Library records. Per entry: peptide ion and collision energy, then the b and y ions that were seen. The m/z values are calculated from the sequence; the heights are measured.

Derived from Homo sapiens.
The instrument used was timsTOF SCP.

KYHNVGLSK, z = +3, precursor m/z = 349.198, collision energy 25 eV
234.145 352 y2
321.672 381 b5²⁺
347.229 274 y3
377.714 389 y7²⁺
404.250 999 y4
429.224 385 b3
450.240 487 b8²⁺
503.319 860 y5
543.267 590 b4
617.362 201 y6
699.357 516 b6

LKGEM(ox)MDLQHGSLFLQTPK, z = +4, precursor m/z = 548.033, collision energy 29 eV
244.166 629 y2
293.682 640 y5²⁺
345.213 600 y3
473.272 999 y4
564.314 679 y10²⁺
586.356 376 y5
672.308 870 b12²⁺
706.326 230 b6
728.850 567 b13²⁺
733.424 533 y6
742.399 393 y13²⁺
821.353 326 b7
1127.621 471 y10

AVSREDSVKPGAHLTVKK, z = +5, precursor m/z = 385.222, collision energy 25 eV
258.145 301 b3
275.208 567 y2
363.237 999 y6²⁺
373.177 538 b7²⁺
414.246 266 b4
427.266 514 y8²⁺
475.324 668 y4
475.793 567 y9²⁺
588.408 656 y5
658.315 408 b6
745.348 301 b7
972.511 189 b9

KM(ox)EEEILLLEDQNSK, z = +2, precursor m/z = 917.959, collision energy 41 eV
405.180 641 b3
476.246 716 y4
534.223 782 b4
591.273 613 y5
663.265 565 b5
720.316 999 y6
833.400 631 y7
889.434 603 b7
946.484 650 y8
1002.518 226 b8

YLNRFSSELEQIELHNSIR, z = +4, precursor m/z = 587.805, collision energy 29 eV
489.278 427 y4
491.277 589 y8²⁺
626.337 470 y5
676.370 802 y11²⁺
694.367 999 b5
739.421 307 y6
781.399 589 b6
868.431 94 b7
868.464 478 y7
981.548 598 y8
1109.606 461 y9

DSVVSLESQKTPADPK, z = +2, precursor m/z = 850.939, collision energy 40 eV
244.166 999 y2
302.135 867 b3
359.193 472 y3
401.203 746 b4
488.235 955 b5
527.282 933 y5
601.319 472 b6
628.330 724 y6
730.362 494 b7
756.425 834 y7
817.394 823 b8
1100.558 516 y10
1213.642 779 y11
1342.685 121 b13
1457.712 395 b14

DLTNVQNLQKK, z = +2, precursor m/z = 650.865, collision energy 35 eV
275.208 774 y2
330.166 902 b3
403.266 838 y3
444.209 999 b4
516.350 395 y4
543.277 660 b5
630.393 508 y5
671.336 637 b6
758.452 942 y6
785.379 637 b7
857.520 572 y7
898.463 395 b8
971.563 669 y8
1026.521 362 b9
1072.611 483 y9

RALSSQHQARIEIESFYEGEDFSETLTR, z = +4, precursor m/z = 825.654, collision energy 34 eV
341.230 655 b3
389.251 533 y3
427.224 580 y7²⁺
490.298 702 y4
549.259 797 y9²⁺
577.770 601 y10²⁺
619.341 722 y5
624.850 675 b11²⁺
642.291 594 y11²⁺
689.371 999 b12²⁺
706.373 526 y6
745.913 702 b13²⁺
797.357 722 y13²⁺
840.873 742 y14²⁺
853.441 560 y7
853.950 607 b15²⁺
927.484 837 b16²⁺
968.468 506 y8
1009.016 607 b17²⁺
1073.537 830 b18²⁺
1097.511 243 y9
1102.048 500 b19²⁺
1154.532 695 y10
1283.575 459 y11
1446.638 135 y12

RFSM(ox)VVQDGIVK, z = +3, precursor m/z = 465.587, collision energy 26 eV
391.209 596 b3
416.287 999 y4
531.314 981 y5
538.244 508 b4
546.292 876 y10²⁺
637.313 692 b5
659.372 911 y6
736.381 657 b6
758.441 394 y7
857.509 447 y8
1149.572 789 b10

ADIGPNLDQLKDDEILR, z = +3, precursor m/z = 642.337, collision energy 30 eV
401.287 723 y3
454.230 179 b5
530.330 827 y4
568.273 745 b6
681.357 559 b7
736.391 671 y12²⁺
760.384 589 y6
784.918 738 y13²⁺
813.428 999 y14²⁺
869.970 842 y15²⁺
888.479 343 y7
927.484 515 y16²⁺
1001.563 552 y8

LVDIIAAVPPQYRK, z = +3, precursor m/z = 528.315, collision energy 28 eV
394.724 943 y6²⁺
441.271 286 b4
515.296 894 y9²⁺
571.838 929 y10²⁺
625.392 587 b6
628.380 426 y11²⁺
685.893 880 y12²⁺
691.389 496 y5
735.427 776 y13²⁺
788.441 999 y6
887.510 63 y7
958.547 678 y8
1029.584 524 y9